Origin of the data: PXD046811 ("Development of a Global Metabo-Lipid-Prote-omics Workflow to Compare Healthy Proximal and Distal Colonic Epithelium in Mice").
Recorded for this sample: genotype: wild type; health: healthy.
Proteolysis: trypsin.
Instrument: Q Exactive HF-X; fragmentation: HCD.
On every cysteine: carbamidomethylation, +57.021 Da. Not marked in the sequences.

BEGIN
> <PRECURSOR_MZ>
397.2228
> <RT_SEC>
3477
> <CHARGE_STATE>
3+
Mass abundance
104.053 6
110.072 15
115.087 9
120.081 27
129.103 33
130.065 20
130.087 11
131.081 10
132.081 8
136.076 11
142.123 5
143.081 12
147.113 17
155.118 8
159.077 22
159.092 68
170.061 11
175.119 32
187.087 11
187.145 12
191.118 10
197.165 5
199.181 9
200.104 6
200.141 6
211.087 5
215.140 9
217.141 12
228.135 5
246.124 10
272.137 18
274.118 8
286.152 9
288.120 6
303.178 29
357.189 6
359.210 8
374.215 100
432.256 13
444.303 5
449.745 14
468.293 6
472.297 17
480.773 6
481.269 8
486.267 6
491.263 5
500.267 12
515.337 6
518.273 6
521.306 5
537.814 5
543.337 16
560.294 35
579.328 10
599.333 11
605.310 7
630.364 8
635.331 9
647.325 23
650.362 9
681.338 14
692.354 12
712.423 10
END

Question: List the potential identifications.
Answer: KVMLASWAQR
Probability correct: 99%

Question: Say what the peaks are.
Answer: imm(M) at 104.053 | internal-AS-28 at 131.081 | internal-AS at 159.077 | imm(W) at 159.092 | y1 at 175.119 | internal-AQ at 200.104 | b4-17^2 at 228.135 | internal-SW-28 at 246.124 | y4-17^2 at 272.137 | internal-SW at 274.118 | y2-17 at 286.152 | y2 at 303.178 | y3-17 at 357.189 | b3 at 359.210 | y3 at 374.215 | a4 at 444.303 | b4 at 472.297 | a5 at 515.337 | b5 at 543.337 | y4 at 560.294 | b6 at 630.364 | y5 at 647.325

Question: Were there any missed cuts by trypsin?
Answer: Yes, 1; the enzyme did not cut after K1.

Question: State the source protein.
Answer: Ribosyldihydronicotinamide dehydrogenase [quinone] (Nqo2, Q9JI75), residues 202 to 211.

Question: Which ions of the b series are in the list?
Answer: b3, b4, b5 and b6.